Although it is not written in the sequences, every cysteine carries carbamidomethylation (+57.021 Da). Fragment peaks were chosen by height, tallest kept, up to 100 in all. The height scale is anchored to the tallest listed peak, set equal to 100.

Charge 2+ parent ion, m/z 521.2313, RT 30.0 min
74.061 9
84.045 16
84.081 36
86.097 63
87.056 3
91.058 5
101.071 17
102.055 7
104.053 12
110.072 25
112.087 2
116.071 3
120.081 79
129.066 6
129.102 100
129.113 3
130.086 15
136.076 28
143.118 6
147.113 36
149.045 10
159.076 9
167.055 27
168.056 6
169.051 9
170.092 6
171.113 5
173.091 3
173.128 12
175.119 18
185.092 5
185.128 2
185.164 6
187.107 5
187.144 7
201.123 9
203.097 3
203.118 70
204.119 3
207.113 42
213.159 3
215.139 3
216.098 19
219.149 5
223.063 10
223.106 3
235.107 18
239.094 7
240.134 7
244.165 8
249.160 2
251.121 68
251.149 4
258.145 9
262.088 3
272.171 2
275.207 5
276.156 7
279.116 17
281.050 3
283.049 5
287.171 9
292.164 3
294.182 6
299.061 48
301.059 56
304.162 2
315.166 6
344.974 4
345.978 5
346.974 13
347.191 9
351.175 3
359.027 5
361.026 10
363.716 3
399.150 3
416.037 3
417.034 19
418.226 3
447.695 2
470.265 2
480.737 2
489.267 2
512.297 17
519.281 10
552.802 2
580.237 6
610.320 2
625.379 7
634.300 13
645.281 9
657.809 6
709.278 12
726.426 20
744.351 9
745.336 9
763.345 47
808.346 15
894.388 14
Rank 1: FMEDTAAEK
Posterior probability: 99%
Modified residues: none
Molecular formula: C44H68N10O17S
Mass error: -0.4 ppm
Matched intensity: 38%
Protein match: Aminoacylase-1 (ACY1, Q03154)
Taxon: Homo sapiens
What each peak is: y1 (147.113), y2 (276.156), y3 (347.191), y4 (418.226), y5 (519.281), y6 (634.300), y7 (763.345), y8 (894.388), y8(2+) (447.695), b2 (279.116), y1-H2O (129.102), y1-NH3 (130.086), y2-H2O (258.145), y7-H2O (745.336), a2 (251.121), imm(T) (74.061), imm(E-H2O) (84.045), imm(K-NH3) (84.081), imm(E) (102.055), imm(M) (104.053), imm(F) (120.081)
Probably mixed in: TGGVTISHLR (2+), giving b2 (159.076), y1 (175.119), b3 (216.098), b4 (315.166), y4 (512.297), y5 (625.379), y6 (726.426)

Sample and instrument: The proteins had been digested by trypsin.